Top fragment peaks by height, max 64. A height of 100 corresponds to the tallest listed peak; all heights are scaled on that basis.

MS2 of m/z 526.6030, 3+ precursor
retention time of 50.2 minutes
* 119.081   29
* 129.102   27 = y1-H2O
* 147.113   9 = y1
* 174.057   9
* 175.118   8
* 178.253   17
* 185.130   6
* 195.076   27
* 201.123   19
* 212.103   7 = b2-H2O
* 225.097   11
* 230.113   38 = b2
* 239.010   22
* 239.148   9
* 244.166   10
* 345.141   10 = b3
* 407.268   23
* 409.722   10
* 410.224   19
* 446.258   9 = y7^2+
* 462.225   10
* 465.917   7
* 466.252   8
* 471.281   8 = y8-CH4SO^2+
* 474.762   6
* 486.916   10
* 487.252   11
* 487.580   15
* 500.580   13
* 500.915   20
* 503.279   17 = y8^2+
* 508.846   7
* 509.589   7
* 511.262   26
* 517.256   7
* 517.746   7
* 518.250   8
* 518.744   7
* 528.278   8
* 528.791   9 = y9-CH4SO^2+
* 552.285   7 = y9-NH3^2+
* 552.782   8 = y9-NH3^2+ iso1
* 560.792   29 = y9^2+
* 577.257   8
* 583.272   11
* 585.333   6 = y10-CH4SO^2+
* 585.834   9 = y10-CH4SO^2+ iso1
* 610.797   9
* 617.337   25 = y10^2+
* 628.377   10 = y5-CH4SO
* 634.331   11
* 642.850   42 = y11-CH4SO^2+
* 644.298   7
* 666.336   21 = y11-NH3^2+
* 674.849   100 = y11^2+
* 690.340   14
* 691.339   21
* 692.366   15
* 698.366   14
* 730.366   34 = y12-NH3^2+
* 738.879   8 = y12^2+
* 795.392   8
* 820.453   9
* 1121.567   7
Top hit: TQDIDNAKEM[+15.9949]LRK
Certainty: 99%
Mods: oxidation on M10 | Formula: C64H112N20O24S | Mass error: -0.5 ppm | Share of listed intensity explained: 45% | Bond coverage: 7 of 12 | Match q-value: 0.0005 | Precursor neutral mass: 1576.787 Da | Stretches of unproven order: A7-R12

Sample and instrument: Sample details: organism: Saccharomyces cerevisiae. Digestion protease: trypsin. These are HCD spectra.